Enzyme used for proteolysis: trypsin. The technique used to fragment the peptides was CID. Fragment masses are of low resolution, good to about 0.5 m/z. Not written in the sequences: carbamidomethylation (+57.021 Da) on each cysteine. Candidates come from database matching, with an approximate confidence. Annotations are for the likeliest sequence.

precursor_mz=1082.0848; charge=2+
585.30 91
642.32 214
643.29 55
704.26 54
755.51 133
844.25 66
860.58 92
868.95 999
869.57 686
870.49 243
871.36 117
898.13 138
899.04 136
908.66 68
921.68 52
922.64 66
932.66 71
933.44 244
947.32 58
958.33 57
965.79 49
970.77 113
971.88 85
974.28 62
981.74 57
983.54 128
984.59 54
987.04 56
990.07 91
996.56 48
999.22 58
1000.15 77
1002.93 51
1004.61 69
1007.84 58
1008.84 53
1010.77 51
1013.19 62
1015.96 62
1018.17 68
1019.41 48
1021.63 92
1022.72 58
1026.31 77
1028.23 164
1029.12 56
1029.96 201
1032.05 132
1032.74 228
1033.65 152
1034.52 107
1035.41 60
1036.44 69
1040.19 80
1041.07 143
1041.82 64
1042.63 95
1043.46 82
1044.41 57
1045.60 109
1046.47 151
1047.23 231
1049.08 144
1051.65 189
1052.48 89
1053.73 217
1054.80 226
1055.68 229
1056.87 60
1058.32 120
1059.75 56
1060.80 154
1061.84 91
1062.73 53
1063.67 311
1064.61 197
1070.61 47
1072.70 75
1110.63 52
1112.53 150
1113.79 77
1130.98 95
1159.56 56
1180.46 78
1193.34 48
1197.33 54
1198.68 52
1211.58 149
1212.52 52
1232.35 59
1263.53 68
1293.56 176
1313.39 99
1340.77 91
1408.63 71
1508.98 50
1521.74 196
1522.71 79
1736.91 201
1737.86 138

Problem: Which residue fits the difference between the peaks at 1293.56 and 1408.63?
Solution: The residue matching the gap of 115.07 is aspartate (D), residue mass 115.03.

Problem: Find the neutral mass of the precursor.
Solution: 2162.155 Da. Working: subtract the proton mass 1.00728 from the m/z, then multiply by 2.

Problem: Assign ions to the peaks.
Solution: 585.30 y5+; 642.32 y6+; 755.51 y7+; 870.49 y8+; 983.54 y9+; 1112.53 y10+; 1211.58 y11+; 1340.77 y12+; 1736.91 y16+; 868.95 y16++; 933.44 y17++; 990.07 y18++; 1046.47 y19++; 1180.46 b11+; 1293.56 b12+; 1408.63 b13+; 1521.74 b14+; 643.29 y6+ 13C; 871.36 y8+ 13C; 984.59 y9+ 13C; 1212.52 y11+ 13C; 1522.71 b14+ 13C; 1737.86 y16+ 13C

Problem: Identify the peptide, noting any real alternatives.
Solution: AIIEPGNQEVEIDLGPISLR (confident)

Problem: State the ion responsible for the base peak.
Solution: m/z 868.95 is assigned as y16++, that is, the last 16 residues (PGNQEVEIDLGPISLR), charge 2+.

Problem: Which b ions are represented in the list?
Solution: b11, b12, b13 and b14.